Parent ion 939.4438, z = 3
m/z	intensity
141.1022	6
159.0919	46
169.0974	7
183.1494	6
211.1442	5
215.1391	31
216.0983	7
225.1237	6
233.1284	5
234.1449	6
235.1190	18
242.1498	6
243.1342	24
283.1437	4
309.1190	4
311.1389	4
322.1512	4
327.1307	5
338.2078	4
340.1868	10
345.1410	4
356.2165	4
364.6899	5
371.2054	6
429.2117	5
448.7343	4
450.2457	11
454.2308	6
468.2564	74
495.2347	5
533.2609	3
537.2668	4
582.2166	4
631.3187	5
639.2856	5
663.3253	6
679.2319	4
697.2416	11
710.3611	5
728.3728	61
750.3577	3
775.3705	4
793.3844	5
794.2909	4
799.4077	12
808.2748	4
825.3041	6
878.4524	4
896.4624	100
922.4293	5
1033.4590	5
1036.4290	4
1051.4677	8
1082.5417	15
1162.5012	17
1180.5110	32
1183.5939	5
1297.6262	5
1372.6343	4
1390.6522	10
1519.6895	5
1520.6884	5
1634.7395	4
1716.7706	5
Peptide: EIIQN[Deamidated]GHEEEPLENTWPAPYPHSK
P(correct): 95%
Alternative assignments: EIIQ[Deamidated]NGHEEEPLENTWPAPYPHSK (5%)
Formula: C126H182N32O42 | Theoretical neutral mass: 2815.3089 Da | Error: +0.2 ppm | Bond coverage: 18 of 23 | Protein match: 3 beta-hydroxysteroid dehydrogenase/Delta 5-->4-isomerase type 1 (HSD3B1, P14060) | Location: 136-159 | Species: Homo sapiens | Precursor neutral mass: 2815.310 Da
Peak labels (best match):
141.1022: int. PA-CO
159.0919: immonium W
169.0974: int. PA
183.1494: int. PL-CO
211.1442: int. PL
215.1391: a2
216.0983: int. NT
225.1237: b2-H2O
234.1449: y2
235.1190: int. PH
242.1498: int. IQ
243.1342: b2
322.1512: int. PHS
327.1307: int. ENT-H2O
338.2078: b3-H2O
340.1868: int. EPL
345.1410: int. ENT
356.2165: b3
364.6899: y6 2+
371.2054: y3
429.2117: int. PAPY
448.7343: y8 2+
450.2457: y4-H2O
454.2308: int. PLEN
468.2564: y4
495.2347: int. PYPH
533.2609: y9-NH3 2+
631.3187: y5
639.2856: b11 2+
663.3253: int. PAPYPH
710.3611: y6-H2O
728.3728: y6
775.3705: b7-H2O
793.3844: b7
799.4077: y7
878.4524: y8-H2O
896.4624: y8
922.4293: b8
1033.4590: b9-H2O
1051.4677: b9
1082.5417: y9
1162.5012: b10-H2O
1180.5110: b10
1183.5939: y10
1297.6262: y11
1372.6343: b12-H2O
1390.6522: b12
1519.6895: b13
1520.6884: b13 isotope
1716.7706: b15-H2O

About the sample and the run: The material is from Homo sapiens. Recorded for this sample: clinical group: histologically normal; time: fetal; material: placenta; extract: basic reversed-phase peptide fractionation; method: basic reversed-phase fractionation, LTQ Orbitrap Elite; fraction: 18. The protease here was trypsin. Tandem mass spectra were obtained by HCD.